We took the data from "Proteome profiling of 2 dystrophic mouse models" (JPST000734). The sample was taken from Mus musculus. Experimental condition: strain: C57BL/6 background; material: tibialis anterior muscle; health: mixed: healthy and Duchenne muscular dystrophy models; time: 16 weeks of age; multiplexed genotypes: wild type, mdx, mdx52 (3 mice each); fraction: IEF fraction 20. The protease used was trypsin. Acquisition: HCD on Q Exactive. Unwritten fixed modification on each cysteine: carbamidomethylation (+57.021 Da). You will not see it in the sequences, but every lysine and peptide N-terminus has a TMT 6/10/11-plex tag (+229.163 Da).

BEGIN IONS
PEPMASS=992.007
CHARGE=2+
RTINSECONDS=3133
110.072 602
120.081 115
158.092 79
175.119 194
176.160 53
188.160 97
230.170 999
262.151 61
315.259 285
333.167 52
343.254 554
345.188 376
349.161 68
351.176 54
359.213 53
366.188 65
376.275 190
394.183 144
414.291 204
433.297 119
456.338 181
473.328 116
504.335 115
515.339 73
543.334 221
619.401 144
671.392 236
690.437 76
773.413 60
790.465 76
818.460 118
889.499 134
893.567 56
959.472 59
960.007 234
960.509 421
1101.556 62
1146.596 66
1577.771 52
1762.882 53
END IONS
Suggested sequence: LAEQFAAGEVLTDM[Oxidation]SR (prob. 99%)
Molecular formula: C82[13C]4H140N21[15N]O29S
Explained intensity: 66%
Protein's organism: Mus musculus
Neutral mass: 1981.999 Da
Order not shown by the fragments: A7-E9, V10-M14
Fragment annotation: 230.17 = whole tag, 343.25 = b1+, 960.51 = p-CH4SO++ 13C, 345.19 = y3-CH4SO+, 315.26 = a1+, 671.39 = b4+, 960.01 = p-CH4SO++, 543.33 = b3+, 414.29 = b2+, 175.12 = y1+, 889.50 = b6+, 818.46 = b5+, 120.08 = immonium F, 158.09 = y1-NH3+, 790.47 = a5+, 515.34 = a3+, 1146.60 = b9+, 1101.56 = y11-CH4SO+, 262.15 = y2+, 773.41 = y7-CH4SO+